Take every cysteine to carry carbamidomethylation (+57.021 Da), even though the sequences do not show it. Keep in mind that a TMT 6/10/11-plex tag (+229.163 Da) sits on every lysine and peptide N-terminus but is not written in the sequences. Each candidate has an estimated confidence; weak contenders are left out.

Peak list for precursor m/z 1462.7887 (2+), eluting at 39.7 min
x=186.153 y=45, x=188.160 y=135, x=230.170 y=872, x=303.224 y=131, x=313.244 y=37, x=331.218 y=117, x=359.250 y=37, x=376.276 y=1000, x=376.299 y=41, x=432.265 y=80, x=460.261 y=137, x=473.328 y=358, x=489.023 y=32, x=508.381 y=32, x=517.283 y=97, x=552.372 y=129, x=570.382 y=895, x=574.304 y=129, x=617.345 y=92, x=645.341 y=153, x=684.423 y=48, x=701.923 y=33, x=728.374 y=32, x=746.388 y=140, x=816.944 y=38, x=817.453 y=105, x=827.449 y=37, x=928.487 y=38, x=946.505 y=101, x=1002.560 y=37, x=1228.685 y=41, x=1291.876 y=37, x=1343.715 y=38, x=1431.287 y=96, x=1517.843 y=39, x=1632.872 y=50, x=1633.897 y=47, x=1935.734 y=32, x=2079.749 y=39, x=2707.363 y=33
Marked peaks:
376.276  y1
473.328  y2
570.382  y3
684.423  y4
331.218  b1
460.261  b2
517.283  b3
574.304  b4
645.341  b5
746.388  b6
946.505  b8
701.923  b10 2+
1632.872  b12
816.944  b12 2+
359.250  y1-NH3
552.372  y3-H2O
1228.685  y9-CH4SO
1343.715  y10-CH4SO
728.374  b6-H2O
827.449  b7-H2O
928.487  b8-H2O
303.224  a1
432.265  a2
617.345  a5
230.170  tag ion
Putative peptide: TEGGATVTVKDDQVFSM(+15.99)NPPK, 0.99
Mods: oxidation on M17
Calculated mass: 2923.5570 Da
Intensity explained: 86%
Source protein: Myosin-4 (Myh4, Q5SX39)
Species: Mus musculus
Observed mass: 2923.563 Da
Stretches of unproven order: V7-T8, V9-K10, Q13-M17

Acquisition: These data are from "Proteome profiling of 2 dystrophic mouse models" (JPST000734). Biological source: Mus musculus. Sample details: strain: C57BL/6 background; material: tibialis anterior muscle; health: mixed: healthy and Duchenne muscular dystrophy models; multiplexed genotypes: wild type, mdx, mdx52 (3 mice each); fraction: IEF fraction 45. Peptides were produced with trypsin as the protease. MS instrument: Q Exactive | fragmentation: HCD.